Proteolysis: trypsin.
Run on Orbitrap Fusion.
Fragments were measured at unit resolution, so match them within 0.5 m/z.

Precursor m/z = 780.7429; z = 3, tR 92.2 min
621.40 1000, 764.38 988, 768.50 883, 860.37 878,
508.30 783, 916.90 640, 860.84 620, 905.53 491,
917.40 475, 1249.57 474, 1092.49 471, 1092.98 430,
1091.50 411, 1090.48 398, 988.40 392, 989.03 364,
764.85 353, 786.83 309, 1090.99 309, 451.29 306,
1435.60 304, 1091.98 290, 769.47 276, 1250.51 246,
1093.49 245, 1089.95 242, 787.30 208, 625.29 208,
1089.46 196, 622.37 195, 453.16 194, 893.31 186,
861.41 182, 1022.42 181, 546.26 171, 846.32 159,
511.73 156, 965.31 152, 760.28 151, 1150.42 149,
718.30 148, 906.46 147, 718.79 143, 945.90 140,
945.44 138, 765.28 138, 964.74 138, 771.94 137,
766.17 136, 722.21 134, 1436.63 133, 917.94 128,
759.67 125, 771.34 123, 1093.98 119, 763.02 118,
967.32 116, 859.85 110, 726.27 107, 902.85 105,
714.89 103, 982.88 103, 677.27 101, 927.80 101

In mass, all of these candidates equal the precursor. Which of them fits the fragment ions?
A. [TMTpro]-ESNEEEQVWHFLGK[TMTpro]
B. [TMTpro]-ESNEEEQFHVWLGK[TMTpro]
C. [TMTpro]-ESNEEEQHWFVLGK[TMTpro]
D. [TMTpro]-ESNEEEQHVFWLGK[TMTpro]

Answer: A
b and y ions matched in the spectrum: 18 for A, 12 for B, 10 for C and 10 for D.

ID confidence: 0.99
Fragment assignments: 451.29 = y1, 508.30 = y2, 621.40 = y3, 768.50 = y4, 905.53 = y5, 1091.50 = y6, 546.26 = y6++, 764.38 = b4, 893.31 = b5, 1022.42 = b6, 1150.42 = b7, 1249.57 = b8, 625.29 = b8++, 1435.60 = b9, 718.30 = b9++, 786.83 = b10++, 860.37 = b11++, 916.90 = b12++, 945.90 = b13++, 622.37 = y3 M+1, 769.47 = y4 M+1, 906.46 = y5 M+1, 1250.51 = b8 M+1, 1436.63 = b9 M+1